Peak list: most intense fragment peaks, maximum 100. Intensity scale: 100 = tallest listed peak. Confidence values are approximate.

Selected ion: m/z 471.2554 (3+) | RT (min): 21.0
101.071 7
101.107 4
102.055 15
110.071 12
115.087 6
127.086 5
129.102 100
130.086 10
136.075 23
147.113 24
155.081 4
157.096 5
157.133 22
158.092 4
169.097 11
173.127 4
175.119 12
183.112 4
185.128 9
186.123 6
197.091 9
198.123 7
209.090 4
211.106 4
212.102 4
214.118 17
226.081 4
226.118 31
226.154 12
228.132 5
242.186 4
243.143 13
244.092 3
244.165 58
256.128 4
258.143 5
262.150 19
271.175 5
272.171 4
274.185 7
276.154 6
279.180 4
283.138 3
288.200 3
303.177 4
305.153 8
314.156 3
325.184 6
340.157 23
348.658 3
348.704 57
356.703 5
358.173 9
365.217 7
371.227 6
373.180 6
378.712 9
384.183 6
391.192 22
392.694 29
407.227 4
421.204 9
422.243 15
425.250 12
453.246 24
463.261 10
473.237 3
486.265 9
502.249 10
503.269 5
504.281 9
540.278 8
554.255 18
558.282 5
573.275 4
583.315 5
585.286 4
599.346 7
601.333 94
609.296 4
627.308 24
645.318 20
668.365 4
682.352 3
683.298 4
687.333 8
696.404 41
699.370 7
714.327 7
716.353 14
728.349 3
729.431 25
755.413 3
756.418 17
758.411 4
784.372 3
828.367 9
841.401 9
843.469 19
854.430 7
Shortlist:
  KPASSSSAPQNIPK [99%]
Molecular formula: C60H102N18O21 | Calculated mass: 1410.7467 Da | Source protein: Enhancer of mRNA-decapping protein 3 (EDC3, Q96F86) | Observed mass: 1410.744 Da | Order not shown by the fragments: K1-P2, A3-S6, Q10-I12
Fragment annotation:
- y1+, 147.11
- y2+, 244.17
- y5+, 599.35
- y6+, 696.40
- y6++, 348.70
- b2+, 226.15
- b6+, 558.28
- b7+, 645.32
- b8+, 716.35
- y1-H2O+, 129.10
- y1-NH3+, 130.09
- y12-NH3++, 585.29
- b3-H2O+, 279.18
- b5-H2O+, 453.25
- b6-H2O+, 540.28
- b7-H2O+, 627.31
- b7-H2O++, 314.16
- a1+, 101.11
- internal-PAS, 256.13
- internal-NIP, 325.18
- internal-PQN, 340.16
- imm. Q, 101.07
Probably co-isolated: KLEDQNEYESR (3+, m/z 470.89): y1+ 175.12, b2+ 242.19, y2+ 262.15, b3+ 371.23, y3+ 391.19, y4+ 554.26, y5+ 683.30

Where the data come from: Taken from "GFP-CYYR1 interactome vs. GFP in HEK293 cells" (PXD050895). The analysed material came from Homo sapiens. The sample: strain: HEK293; material: cell lysate; extract: GFP-Trap affinity pull-down. Proteins were cut into peptides with trypsin. The peptide ions were fragmented by HCD; the mass spectrometer was Q Exactive HF-X.